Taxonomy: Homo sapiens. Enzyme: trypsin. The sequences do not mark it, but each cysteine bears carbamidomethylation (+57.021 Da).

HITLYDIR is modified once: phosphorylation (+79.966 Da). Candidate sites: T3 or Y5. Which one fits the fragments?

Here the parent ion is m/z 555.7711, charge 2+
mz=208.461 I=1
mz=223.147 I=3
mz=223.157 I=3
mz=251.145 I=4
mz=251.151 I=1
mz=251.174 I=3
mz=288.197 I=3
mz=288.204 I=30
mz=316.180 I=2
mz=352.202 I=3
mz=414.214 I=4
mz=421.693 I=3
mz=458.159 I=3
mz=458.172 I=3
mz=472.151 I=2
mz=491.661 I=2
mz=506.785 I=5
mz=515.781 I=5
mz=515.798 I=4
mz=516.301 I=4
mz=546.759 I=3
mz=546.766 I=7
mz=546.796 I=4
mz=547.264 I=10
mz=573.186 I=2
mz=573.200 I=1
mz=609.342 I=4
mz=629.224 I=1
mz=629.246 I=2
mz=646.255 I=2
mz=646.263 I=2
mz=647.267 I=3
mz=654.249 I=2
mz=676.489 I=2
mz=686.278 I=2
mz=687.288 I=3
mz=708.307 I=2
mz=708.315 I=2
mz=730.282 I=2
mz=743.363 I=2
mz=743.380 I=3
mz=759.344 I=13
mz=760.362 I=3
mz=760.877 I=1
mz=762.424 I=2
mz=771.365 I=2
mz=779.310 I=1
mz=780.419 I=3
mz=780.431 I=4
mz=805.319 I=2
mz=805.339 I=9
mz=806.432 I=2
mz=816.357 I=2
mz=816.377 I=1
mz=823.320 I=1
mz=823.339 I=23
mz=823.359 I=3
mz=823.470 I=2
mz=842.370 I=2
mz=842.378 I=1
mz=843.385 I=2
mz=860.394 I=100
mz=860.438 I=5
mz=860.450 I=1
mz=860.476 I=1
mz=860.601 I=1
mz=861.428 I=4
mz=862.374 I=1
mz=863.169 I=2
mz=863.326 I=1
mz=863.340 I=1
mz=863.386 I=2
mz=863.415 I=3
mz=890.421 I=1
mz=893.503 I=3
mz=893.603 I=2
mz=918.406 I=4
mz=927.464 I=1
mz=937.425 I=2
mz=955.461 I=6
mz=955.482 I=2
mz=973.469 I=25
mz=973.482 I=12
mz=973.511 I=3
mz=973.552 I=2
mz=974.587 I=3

Site = Y5; peptide = HITLY(ph)DIR. The ion evidence from b3 at 352.202, y4 at 646.263 and y5 at 759.344 matches a modified Y5 and not a modification on T3.

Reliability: secure, 99%
Labelled peaks: 223.157 a2, 251.151 b2, 288.204 y2, 352.202 b3, 421.693 y6-H2O 2+, 458.172 int. TLY(ph), 472.151 int. LY(ph)D, 506.785 prec-H3PO4 2+, 546.766 prec-H2O 2+, 547.264 prec-NH3 2+, 573.200 int. TLY(ph)D, 646.263 y4, 708.315 b5, 759.344 y5, 805.319 b6-H2O, 823.339 b6, 842.378 y6-H2O, 860.394 y6, 918.406 b7-H2O, 955.461 y7-H2O, 973.469 y7